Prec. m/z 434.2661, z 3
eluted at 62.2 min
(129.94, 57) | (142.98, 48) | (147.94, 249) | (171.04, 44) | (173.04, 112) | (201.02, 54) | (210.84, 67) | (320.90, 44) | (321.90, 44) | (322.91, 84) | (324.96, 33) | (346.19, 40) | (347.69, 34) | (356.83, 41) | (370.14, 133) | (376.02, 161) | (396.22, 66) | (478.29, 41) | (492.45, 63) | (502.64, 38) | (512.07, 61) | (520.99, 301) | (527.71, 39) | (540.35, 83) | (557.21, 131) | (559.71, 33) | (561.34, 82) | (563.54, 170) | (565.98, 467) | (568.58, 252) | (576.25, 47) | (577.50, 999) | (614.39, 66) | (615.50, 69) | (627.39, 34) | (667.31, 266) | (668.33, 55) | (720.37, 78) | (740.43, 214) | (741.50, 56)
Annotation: 147.94 [y1], 561.34 [y5], 565.98 [y10 2+], 615.50 [y11 2+], 171.04 [b2], 540.35 [b5], 627.39 [b6], 740.43 [b7], 520.99 [b10 2+], 577.50 [b11 2+], 129.94 [y1-H2O], 568.58 [b11-H2O 2+], 741.50 [b7 isotope]
Top candidate: AVKLQSIKTAIE [confident]
Modified residues: none | Elemental formula: C58H105N15O18 | Monoisotopic mass: 1299.7762 Da | Precursor mass error: +0.2 ppm | Intensity explained: 59% | Bond coverage: 7 of 11 | Protein match: T-complex protein 1 subunit gamma (cct3, O74341) | Residues: 497-508 | Residues whose order the peaks leave open: K3-Q5, K8-A10

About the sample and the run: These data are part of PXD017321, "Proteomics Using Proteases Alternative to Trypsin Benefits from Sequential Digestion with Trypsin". The sample is from Schizosaccharomyces pombe OY26. Sample details: strain: oy26; material: whole cell lysate; extract: in-gel digest with GluC. Protein digestion was performed with Glu-C. Fragmentation was carried out by CID, with LTQ Orbitrap Elite as the instrument. Fragment tolerance: 0.5 m/z.